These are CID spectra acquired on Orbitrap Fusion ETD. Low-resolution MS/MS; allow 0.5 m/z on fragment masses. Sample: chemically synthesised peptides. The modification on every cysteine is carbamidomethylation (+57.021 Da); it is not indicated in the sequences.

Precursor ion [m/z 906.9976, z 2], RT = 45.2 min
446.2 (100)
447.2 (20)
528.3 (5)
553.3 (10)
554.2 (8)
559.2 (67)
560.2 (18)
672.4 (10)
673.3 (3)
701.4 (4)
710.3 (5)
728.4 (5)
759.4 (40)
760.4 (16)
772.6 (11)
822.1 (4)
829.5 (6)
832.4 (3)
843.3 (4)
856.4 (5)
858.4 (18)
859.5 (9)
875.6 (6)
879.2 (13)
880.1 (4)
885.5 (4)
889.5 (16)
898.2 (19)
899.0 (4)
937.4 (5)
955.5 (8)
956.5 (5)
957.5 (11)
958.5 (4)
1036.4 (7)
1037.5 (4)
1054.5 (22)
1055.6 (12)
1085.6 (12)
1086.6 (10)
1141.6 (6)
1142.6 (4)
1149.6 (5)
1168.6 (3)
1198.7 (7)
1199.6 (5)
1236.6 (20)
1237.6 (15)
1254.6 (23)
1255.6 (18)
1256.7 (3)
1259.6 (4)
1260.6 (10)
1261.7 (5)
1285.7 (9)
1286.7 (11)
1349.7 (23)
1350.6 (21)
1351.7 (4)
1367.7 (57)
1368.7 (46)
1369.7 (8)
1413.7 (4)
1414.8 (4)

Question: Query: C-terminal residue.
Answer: R, that is, arginine.

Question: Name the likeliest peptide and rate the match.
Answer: AAGEAGASLQVVSLLPSSR
Confidence: confident, 99%

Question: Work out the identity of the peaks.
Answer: y4 446.2; y5 559.2; y6 672.4; y7 759.4; y8 858.4; y9 957.5; y10 1085.6; y11 1198.7; y12 1285.7; y14 1413.7; b7 528.3; b9 728.4; b10 856.4; b11 955.5; b12 1054.5; b13 1141.6; b14 1254.6; b15 1367.7; b9-H2O 710.3; b11-H2O 937.4; b12-H2O 1036.4; b14-H2O 1236.6; b15-H2O 1349.7; p-H2O^2 898.2; y4 M+1 447.2; y5 M+1 560.2; y6 M+1 673.3; y7 M+1 760.4; y8 M+1 859.5; b11 M+1 956.5; y9 M+1 958.5; b12 M+1 1055.6; y10 M+1 1086.6; b13 M+1 1142.6; y11 M+1 1199.6; b14 M+1 1255.6; b15 M+1 1368.7; y14 M+1 1414.8

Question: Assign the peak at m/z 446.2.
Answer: The peak at m/z 446.2 belongs to y4, i.e. the last 4 residues (PSSR), charge 1+.